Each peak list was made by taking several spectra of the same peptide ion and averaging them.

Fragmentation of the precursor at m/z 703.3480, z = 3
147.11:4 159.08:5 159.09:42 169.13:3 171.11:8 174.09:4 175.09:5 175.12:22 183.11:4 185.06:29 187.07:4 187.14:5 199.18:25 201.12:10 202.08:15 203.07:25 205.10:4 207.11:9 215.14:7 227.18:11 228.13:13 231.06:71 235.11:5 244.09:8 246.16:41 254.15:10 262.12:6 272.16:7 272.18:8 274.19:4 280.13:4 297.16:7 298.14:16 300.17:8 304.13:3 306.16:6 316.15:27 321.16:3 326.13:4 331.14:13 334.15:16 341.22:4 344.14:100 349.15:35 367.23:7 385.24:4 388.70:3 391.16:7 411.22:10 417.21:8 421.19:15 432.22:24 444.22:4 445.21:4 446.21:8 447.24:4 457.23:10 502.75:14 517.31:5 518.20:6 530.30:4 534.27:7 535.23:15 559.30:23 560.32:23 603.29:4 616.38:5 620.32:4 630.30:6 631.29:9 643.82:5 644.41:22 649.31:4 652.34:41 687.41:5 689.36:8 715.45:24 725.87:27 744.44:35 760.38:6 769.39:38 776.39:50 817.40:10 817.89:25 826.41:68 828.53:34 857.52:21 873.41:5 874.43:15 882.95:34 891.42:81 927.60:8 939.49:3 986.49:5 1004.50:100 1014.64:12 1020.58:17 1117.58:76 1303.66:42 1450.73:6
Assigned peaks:
- 159.08: int. GE-CO
- 159.09: immonium W
- 174.09: int. NS-CO
- 175.12: y1
- 187.07: int. GE
- 199.18: int. LL-CO
- 202.08: int. NS
- 203.07: a2
- 207.11: int. SF-CO
- 227.18: int. LL
- 228.13: int. LN
- 231.06: b2
- 235.11: int. SF
- 246.16: y2
- 272.18: int. WL-CO
- 300.17: int. WL
- 306.16: int. FW-CO
- 316.15: a3
- 326.13: b3-H2O
- 331.14: int. NSF-H2O
- 334.15: int. FW
- 341.22: int. LLN
- 344.14: b3
- 349.15: int. NSF
- 388.70: y7++
- 421.19: int. SFW
- 432.22: y4
- 446.21: y8++
- 447.24: int. FWL
- 457.23: b4
- 502.75: y9++
- 534.27: int. SFWL
- 535.23: int. NSFW
- 559.30: y10++
- 560.32: y5
- 643.82: y11-NH3++
- 652.34: y11++
- 689.36: y6
- 725.87: y12++
- 760.38: y13-H2O++
- 769.39: y13++
- 776.39: y7
- 817.40: y14-H2O++
- 817.89: y14-NH3++
- 826.41: y14++
- 873.41: y8-H2O
- 874.43: y15-NH3++
- 882.95: y15++
- 891.42: y8
- 939.49: y16++
- 986.49: y9-H2O
- 1004.50: y9
- 1117.58: y10
- 1303.66: y11
- 1450.73: y12
Best match: DDLLNSFWLLDSEKGEAR
Posterior probability: 99%
Modified residues: none | Elemental formula: C93H142N24O32 | Protein's organism: Escherichia coli | Residues whose order the peaks leave open: G15-E16

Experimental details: organism=Escherichia coli. Fragmentation type: HCD.